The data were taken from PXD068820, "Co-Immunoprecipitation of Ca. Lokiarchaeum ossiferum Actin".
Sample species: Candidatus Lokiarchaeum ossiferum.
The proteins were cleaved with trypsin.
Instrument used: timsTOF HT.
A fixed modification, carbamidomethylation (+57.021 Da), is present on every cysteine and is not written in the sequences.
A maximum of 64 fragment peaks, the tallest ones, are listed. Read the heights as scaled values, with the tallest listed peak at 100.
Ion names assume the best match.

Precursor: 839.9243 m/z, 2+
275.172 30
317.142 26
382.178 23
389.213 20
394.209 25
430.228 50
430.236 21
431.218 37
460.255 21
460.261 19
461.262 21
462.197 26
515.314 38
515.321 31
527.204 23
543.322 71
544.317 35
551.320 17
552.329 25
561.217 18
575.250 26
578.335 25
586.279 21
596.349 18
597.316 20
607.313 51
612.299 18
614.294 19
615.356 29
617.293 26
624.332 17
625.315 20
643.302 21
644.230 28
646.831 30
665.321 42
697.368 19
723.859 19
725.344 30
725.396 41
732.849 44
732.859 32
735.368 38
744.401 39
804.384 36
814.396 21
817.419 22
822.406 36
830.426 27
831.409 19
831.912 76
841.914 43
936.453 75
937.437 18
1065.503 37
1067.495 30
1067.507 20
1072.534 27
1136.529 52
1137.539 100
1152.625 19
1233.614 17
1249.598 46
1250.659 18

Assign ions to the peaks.
936.45 → y8
543.32 → b5
1136.53 → y10
607.31 → y5
430.23 → b4
1249.60 → y11
725.40 → b7-H2O
735.37 → y6
1065.50 → y9
732.86 → y13^2
515.32 → a5
275.17 → y2
830.43 → b8
1072.53 → b10
460.26 → y4
625.32 → y11^2
389.21 → y3
597.32 → b6-NH3
831.41 → parent-NH3^2
723.86 → y13-H2O^2
596.35 → b6-H2O

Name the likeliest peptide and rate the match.
#1 ITTNLAESNQFANQK - secure, 99%

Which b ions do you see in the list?
b4, b5, b8 and b10.

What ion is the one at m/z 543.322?
It is b5 at m/z 543.322: the first 5 residues (ITTNL), charge 1+.

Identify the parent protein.
Gelsolin-like domain-containing protein (NEF87_003151, A0ABY6HTX3), residues 394 to 408.